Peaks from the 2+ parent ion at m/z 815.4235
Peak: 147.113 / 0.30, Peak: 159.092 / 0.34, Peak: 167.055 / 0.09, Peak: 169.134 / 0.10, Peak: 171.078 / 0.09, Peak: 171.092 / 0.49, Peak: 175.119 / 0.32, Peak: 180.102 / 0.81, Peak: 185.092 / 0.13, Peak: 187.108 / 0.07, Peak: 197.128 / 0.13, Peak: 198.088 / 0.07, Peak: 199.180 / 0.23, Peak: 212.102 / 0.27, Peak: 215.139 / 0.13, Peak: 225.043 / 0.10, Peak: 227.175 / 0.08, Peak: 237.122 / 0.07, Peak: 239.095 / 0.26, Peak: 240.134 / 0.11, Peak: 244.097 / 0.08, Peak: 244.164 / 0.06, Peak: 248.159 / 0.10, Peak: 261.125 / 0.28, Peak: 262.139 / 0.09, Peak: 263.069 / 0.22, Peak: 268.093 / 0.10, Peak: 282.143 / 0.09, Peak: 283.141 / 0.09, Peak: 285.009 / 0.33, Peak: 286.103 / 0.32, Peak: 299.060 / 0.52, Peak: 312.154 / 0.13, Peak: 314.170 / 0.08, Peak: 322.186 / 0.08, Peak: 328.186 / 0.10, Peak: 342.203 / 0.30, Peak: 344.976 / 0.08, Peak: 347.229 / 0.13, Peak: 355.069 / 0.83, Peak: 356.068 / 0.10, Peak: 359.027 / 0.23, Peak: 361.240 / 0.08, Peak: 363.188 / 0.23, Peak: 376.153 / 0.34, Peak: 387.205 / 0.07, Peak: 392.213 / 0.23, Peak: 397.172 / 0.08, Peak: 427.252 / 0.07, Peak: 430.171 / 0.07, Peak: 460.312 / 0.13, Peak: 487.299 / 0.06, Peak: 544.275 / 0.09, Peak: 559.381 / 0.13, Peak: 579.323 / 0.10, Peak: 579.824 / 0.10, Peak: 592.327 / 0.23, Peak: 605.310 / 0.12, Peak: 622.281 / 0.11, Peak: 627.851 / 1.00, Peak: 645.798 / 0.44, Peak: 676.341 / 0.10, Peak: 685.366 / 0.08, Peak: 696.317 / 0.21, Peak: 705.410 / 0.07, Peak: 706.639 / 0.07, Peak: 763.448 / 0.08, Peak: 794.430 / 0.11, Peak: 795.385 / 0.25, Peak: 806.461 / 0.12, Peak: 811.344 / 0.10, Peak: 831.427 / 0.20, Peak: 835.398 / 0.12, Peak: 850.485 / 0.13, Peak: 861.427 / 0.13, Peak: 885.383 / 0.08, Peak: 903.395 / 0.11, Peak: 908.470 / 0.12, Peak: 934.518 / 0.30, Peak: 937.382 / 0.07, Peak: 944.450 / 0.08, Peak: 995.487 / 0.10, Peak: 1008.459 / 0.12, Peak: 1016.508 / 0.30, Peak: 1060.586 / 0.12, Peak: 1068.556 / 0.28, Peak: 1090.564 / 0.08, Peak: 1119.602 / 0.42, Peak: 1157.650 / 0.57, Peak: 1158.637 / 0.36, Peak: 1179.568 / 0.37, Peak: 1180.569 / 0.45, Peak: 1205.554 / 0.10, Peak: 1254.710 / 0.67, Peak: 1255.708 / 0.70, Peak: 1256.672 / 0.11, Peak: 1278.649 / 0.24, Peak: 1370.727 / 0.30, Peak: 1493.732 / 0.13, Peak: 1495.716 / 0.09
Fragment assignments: 147.11 = y1, 347.23 = y3, 460.31 = y4, 559.38 = y5, 1060.59 = y10, 1157.65 = y11, 579.32 = y11++, 627.85 = y12++, 685.37 = y13++, 261.13 = b2, 376.15 = b3, 197.13 = b2-CH4SO, 312.15 = b3-CH4SO, 579.82 = y11++ 13C
Hits: {"LM(ox)DPPSDEAVVLSIK": "near certain"}
Formula: C71H120N16O25S; Monoisotopic mass: 1628.8331 Da; Precursor mass error: -0.4 ppm; Intensity explained: 17%; Bond coverage: 8 of 14; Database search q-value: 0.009; Neutral mass: 1628.832 Da; Residues the ladder does not order: L1-M2, S6-V10, S13-I14

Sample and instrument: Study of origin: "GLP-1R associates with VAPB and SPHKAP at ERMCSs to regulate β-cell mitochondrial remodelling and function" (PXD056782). Species sampled: Rattus norvegicus. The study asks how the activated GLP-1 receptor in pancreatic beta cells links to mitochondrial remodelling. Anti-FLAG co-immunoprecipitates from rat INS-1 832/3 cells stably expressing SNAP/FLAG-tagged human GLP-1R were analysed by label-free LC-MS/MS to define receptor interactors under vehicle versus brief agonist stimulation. Conditions of this sample: material: beta cell line (insulinoma cells); extract: anti-FLAG co-immunoprecipitate, on-bead tryptic digest. Digestion protease: trypsin. Instrument: Q Exactive (fragmentation by HCD).